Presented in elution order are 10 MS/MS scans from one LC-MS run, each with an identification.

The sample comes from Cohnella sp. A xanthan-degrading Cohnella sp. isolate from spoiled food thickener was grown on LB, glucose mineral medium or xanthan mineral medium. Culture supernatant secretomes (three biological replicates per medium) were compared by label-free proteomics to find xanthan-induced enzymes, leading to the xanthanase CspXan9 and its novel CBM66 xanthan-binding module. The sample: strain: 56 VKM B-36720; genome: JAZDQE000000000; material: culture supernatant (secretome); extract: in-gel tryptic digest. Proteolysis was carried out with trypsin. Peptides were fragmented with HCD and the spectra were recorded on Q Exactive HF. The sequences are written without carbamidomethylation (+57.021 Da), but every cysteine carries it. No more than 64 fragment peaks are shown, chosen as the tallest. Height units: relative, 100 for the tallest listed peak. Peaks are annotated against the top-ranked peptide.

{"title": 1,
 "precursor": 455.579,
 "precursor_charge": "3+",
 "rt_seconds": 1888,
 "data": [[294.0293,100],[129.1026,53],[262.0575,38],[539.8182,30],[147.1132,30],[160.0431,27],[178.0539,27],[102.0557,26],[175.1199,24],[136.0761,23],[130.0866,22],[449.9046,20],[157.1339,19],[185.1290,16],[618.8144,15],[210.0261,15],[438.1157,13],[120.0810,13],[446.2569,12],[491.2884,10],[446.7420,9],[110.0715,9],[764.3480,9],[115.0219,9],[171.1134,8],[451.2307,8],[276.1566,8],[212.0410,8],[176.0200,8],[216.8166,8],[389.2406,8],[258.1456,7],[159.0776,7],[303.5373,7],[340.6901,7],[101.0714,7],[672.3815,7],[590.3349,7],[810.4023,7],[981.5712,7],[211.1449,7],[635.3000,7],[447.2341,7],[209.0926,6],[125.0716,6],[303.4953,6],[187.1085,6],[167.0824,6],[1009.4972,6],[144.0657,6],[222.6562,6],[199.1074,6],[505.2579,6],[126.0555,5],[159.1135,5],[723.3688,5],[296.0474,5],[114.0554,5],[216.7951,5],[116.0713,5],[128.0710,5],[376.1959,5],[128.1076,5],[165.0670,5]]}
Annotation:
ion	m/z
y1	175.1199
y3	451.2307
y5++	340.6901
y8	1009.4972
y8++	505.2579
y11++	618.8144
p-NH3+++	449.9046
E immonium	102.0557
F immonium	120.0810
Likeliest peptide: KGGIAEETKEFR
Confidence: 0.90
Bonds covered: 5 of 11

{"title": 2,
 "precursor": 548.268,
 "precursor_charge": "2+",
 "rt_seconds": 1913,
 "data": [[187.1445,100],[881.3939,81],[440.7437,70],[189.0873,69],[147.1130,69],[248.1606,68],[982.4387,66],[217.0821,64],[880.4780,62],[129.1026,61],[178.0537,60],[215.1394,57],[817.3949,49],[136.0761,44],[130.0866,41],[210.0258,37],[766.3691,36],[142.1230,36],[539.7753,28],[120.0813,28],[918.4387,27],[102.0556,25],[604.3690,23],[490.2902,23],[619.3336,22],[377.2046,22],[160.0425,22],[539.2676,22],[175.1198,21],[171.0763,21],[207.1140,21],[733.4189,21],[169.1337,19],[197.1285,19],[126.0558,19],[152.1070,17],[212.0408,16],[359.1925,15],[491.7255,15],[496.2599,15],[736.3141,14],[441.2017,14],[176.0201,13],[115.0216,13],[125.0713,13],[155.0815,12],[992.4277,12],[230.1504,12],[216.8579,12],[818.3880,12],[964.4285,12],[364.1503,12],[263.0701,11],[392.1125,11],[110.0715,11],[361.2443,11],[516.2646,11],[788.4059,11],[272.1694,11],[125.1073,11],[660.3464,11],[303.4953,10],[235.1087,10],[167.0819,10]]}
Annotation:
ion	m/z
y1	147.1130
y2	248.1606
y3	377.2046
y4	490.2902
y5	619.3336
y6	766.3691
y7	881.3939
y7++	441.2017
y8	982.4387
y8++	491.7255
b2	215.1394
y1-H2O	129.1026
y1-NH3	130.0866
y2-H2O	230.1504
y3-H2O	359.1925
y7-CH4SO	817.3949
y8-CH4SO	918.4387
y8-H2O	964.4285
b2-H2O	197.1285
a2	187.1445
p-CH4SO++	516.2646
p-H2O++	539.2676
DM(ox)E internal	392.1125
E immonium	102.0556
Likeliest peptide: LTDM(ox)ELETK
Confidence: 0.99
Bonds covered: 8 of 8

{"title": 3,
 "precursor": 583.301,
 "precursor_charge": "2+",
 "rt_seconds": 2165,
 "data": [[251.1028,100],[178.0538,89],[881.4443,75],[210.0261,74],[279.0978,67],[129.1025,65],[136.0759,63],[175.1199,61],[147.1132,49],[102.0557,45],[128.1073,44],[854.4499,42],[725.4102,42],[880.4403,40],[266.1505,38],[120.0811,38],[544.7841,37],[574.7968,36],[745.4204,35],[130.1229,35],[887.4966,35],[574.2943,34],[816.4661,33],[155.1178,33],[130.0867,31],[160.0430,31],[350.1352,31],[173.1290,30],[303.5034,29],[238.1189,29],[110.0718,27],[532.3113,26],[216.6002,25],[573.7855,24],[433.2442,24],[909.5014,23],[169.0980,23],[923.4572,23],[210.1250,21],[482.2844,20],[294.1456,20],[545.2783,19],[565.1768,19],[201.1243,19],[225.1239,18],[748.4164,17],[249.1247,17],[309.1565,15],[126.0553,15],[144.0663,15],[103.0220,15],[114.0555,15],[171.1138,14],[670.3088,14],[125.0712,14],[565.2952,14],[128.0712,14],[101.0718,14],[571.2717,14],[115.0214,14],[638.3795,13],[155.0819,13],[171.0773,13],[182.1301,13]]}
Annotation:
ion	m/z
y1	147.1132
y4	433.2442
y5	532.3113
y7	745.4204
y8	816.4661
y9	887.4966
b2	279.0978
b3	350.1352
y1-H2O	129.1025
y1-NH3	130.0867
y2-NH3	201.1243
a2	251.1028
p-H2O++	574.2943
Y immonium	136.0759
p-H2O++ isotope	574.7968
Likeliest peptide: DYAANVVTNAK
Confidence: 0.99
Bonds covered: 6 of 10

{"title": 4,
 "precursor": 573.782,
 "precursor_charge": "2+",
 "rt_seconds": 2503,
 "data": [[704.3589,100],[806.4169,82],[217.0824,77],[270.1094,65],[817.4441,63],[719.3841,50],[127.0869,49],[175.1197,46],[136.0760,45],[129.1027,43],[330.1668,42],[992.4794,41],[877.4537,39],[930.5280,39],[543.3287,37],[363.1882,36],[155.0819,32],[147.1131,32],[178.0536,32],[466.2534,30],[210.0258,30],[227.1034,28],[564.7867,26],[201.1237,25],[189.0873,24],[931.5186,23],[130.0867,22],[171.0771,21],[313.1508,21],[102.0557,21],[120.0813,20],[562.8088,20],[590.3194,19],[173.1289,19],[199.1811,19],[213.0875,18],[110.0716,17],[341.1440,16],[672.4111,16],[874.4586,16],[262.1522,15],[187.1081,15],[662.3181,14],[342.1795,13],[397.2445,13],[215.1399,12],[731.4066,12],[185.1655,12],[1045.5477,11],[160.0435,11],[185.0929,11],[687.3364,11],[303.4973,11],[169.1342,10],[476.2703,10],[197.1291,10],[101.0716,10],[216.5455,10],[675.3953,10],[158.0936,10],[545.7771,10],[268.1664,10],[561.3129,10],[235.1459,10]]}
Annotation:
ion	m/z
y1	175.1197
y2	262.1522
y4	561.3129
y6	719.3841
y7	806.4169
y8	877.4537
y9	992.4794
b2	155.0819
b3	270.1094
b4	341.1440
y1-NH3	158.0936
a2	127.0869
a4	313.1508
Likeliest peptide: GPDASGTWLSR
Confidence: 0.99
Bonds covered: 7 of 10

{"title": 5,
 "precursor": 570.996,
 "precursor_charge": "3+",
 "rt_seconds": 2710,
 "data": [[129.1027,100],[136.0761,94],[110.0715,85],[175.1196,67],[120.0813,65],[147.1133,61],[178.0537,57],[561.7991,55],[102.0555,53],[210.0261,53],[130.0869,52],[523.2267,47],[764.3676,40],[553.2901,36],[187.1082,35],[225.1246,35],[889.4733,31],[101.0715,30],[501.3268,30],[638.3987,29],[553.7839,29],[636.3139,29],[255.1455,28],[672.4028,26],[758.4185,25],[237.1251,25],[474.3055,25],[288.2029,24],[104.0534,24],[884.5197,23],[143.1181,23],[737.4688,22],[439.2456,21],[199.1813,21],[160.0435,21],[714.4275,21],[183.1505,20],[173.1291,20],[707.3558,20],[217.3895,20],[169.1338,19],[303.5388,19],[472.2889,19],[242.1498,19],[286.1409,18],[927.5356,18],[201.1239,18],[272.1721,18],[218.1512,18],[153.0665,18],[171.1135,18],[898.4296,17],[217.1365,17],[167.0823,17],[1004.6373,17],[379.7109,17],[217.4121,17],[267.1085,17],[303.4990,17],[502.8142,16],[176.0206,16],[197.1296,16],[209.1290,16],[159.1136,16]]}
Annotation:
ion	m/z
y1	147.1133
y5	638.3987
y6	737.4688
y8++	474.3055
y9	1004.6373
y9++	502.8142
b2	267.1085
b4	523.2267
b5	636.3139
b6	707.3558
b7	764.3676
y1-H2O	129.1027
y1-NH3	130.0869
y13-NH3++	714.4275
LAG internal	242.1498
Q immonium	101.0715
E immonium	102.0555
H immonium	110.0715
Likeliest peptide: HEQQLAGPIVHIQIK
Confidence: 0.99
Bonds covered: 8 of 14

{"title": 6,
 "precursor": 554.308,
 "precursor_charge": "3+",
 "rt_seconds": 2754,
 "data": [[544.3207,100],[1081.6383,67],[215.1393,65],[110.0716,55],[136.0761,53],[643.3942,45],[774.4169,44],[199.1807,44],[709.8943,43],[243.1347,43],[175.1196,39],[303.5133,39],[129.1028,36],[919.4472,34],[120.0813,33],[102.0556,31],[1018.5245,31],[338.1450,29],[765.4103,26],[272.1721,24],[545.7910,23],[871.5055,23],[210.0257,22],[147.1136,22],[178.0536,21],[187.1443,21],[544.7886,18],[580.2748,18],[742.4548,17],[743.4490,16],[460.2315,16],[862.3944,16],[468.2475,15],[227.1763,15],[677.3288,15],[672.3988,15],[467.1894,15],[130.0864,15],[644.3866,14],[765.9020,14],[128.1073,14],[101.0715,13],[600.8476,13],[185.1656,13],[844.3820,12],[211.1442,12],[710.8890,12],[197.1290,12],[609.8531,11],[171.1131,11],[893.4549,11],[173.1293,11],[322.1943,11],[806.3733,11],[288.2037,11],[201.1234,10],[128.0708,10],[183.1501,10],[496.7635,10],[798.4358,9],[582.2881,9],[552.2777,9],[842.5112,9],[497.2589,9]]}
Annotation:
ion	m/z
y1	175.1196
y2	288.2037
y5	544.3207
y6	643.3942
y7	742.4548
y8	871.5055
y10	1081.6383
y11++	609.8531
y13++	709.8943
y14++	774.4169
b2	243.1347
b5	580.2748
b6	677.3288
b8	919.4472
b8++	460.2315
b9	1018.5245
y11-H2O++	600.8476
y14-H2O++	765.4103
y14-NH3++	765.9020
a2	215.1393
a5	552.2777
PI-CO internal	183.1501
PI internal	211.1442
AEH internal	338.1450
EAEH internal	467.1894
Q immonium	101.0715
E immonium	102.0556
H immonium	110.0716
Likeliest peptide: IEAEHPIEVVGAQLR
Confidence: 0.99
Bonds covered: 11 of 14

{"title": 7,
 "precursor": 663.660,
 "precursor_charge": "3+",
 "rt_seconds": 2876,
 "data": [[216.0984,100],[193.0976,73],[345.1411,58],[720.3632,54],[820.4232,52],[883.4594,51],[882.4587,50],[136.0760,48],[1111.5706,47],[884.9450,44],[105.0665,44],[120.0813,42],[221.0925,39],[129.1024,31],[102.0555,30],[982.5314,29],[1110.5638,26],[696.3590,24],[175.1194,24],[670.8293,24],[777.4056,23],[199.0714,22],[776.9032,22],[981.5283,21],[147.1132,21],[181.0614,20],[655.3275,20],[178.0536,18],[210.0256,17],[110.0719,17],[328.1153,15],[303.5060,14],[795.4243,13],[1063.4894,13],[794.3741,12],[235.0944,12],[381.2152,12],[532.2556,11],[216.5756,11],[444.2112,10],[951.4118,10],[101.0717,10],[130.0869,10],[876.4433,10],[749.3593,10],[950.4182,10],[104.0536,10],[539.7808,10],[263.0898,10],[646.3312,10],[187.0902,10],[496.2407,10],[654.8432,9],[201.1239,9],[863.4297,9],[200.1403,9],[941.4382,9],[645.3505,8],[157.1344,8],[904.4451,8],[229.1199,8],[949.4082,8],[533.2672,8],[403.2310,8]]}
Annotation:
ion	m/z
y1	175.1194
y5	645.3505
y9++	539.7808
y11++	670.8293
y12++	720.3632
y13++	776.9032
y14++	820.4232
y15++	884.9450
b2	221.0925
a2	193.0976
E immonium	102.0555
H immonium	110.0719
F immonium	120.0813
Y immonium	136.0760
y13++ isotope	777.4056
Likeliest peptide: GYESIVFDRGGYLYHGR
Confidence: 0.99
Bonds covered: 8 of 16

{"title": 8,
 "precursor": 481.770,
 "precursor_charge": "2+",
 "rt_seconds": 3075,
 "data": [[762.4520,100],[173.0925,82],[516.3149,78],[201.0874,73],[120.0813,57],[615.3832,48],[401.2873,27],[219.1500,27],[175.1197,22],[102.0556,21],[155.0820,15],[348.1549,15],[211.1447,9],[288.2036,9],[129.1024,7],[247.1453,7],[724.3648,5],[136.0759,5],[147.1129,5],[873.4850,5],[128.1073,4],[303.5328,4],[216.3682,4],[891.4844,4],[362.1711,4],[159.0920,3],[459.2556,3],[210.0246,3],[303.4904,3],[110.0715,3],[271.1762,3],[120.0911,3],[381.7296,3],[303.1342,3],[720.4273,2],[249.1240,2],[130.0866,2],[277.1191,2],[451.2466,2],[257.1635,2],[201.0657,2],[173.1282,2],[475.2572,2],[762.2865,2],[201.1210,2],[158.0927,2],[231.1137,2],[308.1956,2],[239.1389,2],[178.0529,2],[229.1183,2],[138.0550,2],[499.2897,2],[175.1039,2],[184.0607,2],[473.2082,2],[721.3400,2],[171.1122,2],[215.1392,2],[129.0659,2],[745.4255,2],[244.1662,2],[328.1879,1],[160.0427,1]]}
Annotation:
ion	m/z
y1	175.1197
y2	288.2036
y3	401.2873
y4	516.3149
y5	615.3832
y5++	308.1956
y6	762.4520
y6++	381.7296
b2	201.0874
b3	348.1549
y1-NH3	158.0927
y2-NH3	271.1762
y4-NH3	499.2897
y6-NH3	745.4255
y7-H2O	873.4850
a2	173.0925
FV-CO internal	219.1500
DI internal	229.1183
FV internal	247.1453
EF-CO internal	249.1240
EF internal	277.1191
VDI internal	328.1879
FVD internal	362.1711
FVDI internal	475.2572
E immonium	102.0556
F immonium	120.0813
Likeliest peptide: AEFVDIIR
Confidence: 0.95
Bonds covered: 6 of 7

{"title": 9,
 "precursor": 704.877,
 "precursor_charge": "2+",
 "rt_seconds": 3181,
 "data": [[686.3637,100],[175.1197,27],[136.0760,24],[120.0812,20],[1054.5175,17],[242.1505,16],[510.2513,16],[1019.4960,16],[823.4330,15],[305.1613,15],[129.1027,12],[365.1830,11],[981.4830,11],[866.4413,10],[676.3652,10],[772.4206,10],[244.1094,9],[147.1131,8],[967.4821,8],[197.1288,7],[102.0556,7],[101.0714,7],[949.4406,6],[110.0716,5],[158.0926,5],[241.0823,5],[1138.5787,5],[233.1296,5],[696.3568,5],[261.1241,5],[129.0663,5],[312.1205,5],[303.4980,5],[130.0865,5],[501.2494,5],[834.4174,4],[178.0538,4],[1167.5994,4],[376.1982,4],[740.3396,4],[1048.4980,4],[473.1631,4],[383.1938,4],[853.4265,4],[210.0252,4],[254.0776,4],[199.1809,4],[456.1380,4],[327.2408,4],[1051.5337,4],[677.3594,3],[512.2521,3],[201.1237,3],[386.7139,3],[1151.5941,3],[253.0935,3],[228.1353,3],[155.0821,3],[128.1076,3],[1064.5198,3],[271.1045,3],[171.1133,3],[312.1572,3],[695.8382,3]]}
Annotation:
ion	m/z
y1	175.1197
y8	866.4413
y9	967.4821
y10	1054.5175
y11	1167.5994
b2	129.0663
b3	242.1505
y1-NH3	158.0926
a2	101.0714
p-NH3++	696.3568
E immonium	102.0556
F immonium	120.0812
Likeliest peptide: AGLLSTGTEVFTGR
Confidence: 0.90
Bonds covered: 6 of 13

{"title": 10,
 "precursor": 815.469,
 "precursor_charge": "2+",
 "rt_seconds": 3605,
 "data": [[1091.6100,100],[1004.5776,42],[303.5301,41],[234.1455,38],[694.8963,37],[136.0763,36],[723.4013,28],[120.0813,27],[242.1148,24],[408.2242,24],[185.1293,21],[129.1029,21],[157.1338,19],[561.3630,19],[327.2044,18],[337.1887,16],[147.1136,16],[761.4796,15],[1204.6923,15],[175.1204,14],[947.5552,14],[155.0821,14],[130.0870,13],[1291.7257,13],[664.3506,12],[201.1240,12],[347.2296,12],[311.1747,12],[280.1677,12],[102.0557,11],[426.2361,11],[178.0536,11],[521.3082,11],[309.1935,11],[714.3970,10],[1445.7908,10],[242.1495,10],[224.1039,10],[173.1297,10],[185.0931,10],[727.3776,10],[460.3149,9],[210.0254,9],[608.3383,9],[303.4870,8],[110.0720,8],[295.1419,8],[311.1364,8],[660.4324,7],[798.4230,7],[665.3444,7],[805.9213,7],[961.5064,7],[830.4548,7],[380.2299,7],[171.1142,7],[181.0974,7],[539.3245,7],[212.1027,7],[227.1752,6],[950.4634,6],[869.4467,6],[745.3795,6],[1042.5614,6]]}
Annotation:
ion	m/z
y1	147.1136
y2	234.1455
y3	347.2296
y4	460.3149
y5	561.3630
y6	660.4324
y7	761.4796
y8	947.5552
y9	1004.5776
y10	1091.6100
y11	1204.6923
y12	1291.7257
y13++	694.8963
y14	1445.7908
y14++	723.4013
b2	185.1293
b3	242.1495
b5	426.2361
b6	539.3245
b9	869.4467
y1-H2O	129.1029
y1-NH3	130.0870
y14-H2O++	714.3970
b5-H2O	408.2242
b6-H2O	521.3082
b7-H2O	608.3383
a2	157.1338
GP internal	155.0821
SI-CO internal	173.1297
PS internal	185.0931
SI internal	201.1240
GPS-H2O internal	224.1039
LI internal	227.1752
GPS internal	242.1148
Likeliest peptide: LAGPSISGWTVTLISK
Confidence: 0.99
Bonds covered: 14 of 15